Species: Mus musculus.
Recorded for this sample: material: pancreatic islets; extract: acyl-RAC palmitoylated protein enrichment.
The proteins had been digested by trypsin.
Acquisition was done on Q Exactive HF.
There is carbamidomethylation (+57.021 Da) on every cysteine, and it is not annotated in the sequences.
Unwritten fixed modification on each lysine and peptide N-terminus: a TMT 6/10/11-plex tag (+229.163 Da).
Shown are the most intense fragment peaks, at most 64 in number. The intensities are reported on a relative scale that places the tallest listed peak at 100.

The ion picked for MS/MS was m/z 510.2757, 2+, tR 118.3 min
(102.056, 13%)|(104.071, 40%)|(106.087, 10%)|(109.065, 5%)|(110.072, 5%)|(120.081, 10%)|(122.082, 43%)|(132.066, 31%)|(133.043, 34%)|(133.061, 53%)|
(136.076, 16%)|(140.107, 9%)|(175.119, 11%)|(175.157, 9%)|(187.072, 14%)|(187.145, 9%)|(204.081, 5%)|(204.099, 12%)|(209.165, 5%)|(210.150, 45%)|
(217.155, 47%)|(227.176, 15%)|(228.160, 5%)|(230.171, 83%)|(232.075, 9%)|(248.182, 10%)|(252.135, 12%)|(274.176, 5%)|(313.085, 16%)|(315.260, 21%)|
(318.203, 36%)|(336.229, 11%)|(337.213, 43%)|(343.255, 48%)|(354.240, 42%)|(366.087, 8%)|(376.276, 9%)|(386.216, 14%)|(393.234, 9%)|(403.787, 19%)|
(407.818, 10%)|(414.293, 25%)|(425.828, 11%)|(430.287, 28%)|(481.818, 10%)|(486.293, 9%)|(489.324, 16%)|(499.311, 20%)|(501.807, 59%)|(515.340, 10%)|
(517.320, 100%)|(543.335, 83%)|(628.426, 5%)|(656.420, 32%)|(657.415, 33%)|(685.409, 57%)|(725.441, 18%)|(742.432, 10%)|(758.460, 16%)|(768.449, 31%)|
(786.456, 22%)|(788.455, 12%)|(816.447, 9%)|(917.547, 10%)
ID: IAELCAN, probability 0.98
Modified residues: only the fixed ones | Monoisotopic mass: 1018.5320 Da | Mass error: +4.7 ppm | Share of listed intensity explained: 31% | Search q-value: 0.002 | Organism: Mus musculus | Stretches of unproven order: none
Ion assignments: 102.056 -> imm. E | 133.043 -> imm. C(cam) | 133.061 -> y1 | 187.072 -> y2-NH3 | 204.099 -> y2 | 230.171 -> cleaved tag | 315.260 -> a1 | 343.255 -> b1 | 414.293 -> b2 | 515.340 -> a3 | 543.335 -> b3 | 628.426 -> a4 | 656.420 -> b4 | 788.455 -> a5 | 816.447 -> b5